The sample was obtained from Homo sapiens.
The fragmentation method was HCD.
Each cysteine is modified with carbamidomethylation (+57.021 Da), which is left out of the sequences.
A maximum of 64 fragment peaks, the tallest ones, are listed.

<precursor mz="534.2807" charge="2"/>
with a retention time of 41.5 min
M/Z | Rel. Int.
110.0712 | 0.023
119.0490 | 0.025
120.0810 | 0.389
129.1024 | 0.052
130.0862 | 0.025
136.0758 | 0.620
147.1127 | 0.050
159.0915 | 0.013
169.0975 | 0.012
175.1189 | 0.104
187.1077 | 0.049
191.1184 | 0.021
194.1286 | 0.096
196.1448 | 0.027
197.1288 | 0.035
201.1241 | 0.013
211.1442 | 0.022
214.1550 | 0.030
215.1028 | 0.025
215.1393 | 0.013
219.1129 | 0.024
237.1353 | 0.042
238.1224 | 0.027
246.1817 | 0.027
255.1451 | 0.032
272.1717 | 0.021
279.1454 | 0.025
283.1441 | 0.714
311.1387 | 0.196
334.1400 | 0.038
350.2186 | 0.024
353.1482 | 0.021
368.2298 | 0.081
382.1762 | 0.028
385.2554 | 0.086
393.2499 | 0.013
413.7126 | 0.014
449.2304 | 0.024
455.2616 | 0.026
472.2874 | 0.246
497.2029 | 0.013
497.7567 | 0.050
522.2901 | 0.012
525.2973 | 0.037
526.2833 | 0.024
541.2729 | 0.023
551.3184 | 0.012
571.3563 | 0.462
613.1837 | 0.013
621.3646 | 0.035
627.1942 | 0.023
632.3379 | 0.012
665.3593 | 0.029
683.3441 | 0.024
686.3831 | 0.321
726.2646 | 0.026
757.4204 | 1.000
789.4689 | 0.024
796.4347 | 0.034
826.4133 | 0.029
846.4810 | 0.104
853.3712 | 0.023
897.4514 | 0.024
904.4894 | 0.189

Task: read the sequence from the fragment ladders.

A neutral mass of 1066.547 Da follows from the precursor at m/z 534.2807 with charge 2+.

y ladder, read from the C-terminal end, beginning with water plus a proton (19.018):
y1 175.1189: +156.1011 = R
y3 385.2554: +210.1365 = possibly L/I + P (order not shown)
y4 472.2874: +87.0320 = S
y5 571.3563: +99.0689 = V
y6 686.3831: +115.0268 = D
y7 757.4204: +71.0373 = A
y8 904.4894: +147.0690 = F
End of the y ladder to MH+: 163.06 = Y

b series from the N-terminal end, starting value H+ (1.007):
b2 311.1387: +310.1314 = possibly F + Y (order not shown)
b3 382.1762: +71.0375 = A
b4 497.2029: +115.0267 = D

Sequence with mass gaps: YFADVS[gap 210.1365]R.

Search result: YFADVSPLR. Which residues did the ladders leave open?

PL accounts for the 210.1365 gap (calc. 210.137).
Peptide mass: 1066.545 Da (calculated).

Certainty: 0.98
Labelled peaks:
immonium F	120.0810
immonium Y	136.0758
int VS-18	169.0975
y1	175.1189
int VS	187.1077
int FA-28	191.1184
int PL	211.1442
int DV	215.1028
int FA	219.1129
a2	283.1441
b2	311.1387
int FAD	334.1400
y3-17	368.2298
b3	382.1762
y3	385.2554
y4-17	455.2616
y4	472.2874
b4	497.2029
y5	571.3563
y6	686.3831
y7	757.4204
y8	904.4894